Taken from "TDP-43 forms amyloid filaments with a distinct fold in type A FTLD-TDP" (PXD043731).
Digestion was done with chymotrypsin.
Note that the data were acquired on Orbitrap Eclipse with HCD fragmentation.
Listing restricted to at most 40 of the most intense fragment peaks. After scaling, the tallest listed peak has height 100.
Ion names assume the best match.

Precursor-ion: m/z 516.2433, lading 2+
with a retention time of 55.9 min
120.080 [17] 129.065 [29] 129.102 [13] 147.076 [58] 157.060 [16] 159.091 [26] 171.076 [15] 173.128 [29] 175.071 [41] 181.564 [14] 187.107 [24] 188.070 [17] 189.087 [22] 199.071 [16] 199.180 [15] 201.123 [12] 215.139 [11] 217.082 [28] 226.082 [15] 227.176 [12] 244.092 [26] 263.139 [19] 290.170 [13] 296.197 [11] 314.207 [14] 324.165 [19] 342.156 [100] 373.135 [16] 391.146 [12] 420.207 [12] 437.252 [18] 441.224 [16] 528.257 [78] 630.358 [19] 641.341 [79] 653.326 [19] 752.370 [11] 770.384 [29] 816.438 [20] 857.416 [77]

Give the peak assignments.
342.156 (y2 +HW) | 441.224 (y3 +V) | 528.257 (y4 +S) | 641.341 (y5 +I) | 770.384 (y6 +E) | 857.416 (y7 +S) | 175.071 (b2 +SS) | 391.146 (b4 +SE) | 752.370 (y6-H2O) | 420.207 (y7-H2O++) | 157.060 (b2-H2O) | 244.092 (b3-H2O) | 373.135 (b4-H2O) | 147.076 (a2) | 173.128 (internal IS-CO) | 187.107 (internal SV) | 189.087 (internal SE-CO) | 199.071 (internal SE-H2O) | 201.123 (internal IS) | 217.082 (internal SE) | 324.165 (internal SVH) | 437.252 (internal ISVH) | 159.091 (immonium W)

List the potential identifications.
SSSEISVHW (0.99)

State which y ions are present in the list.
y2, y3, y4, y5, y6 and y7.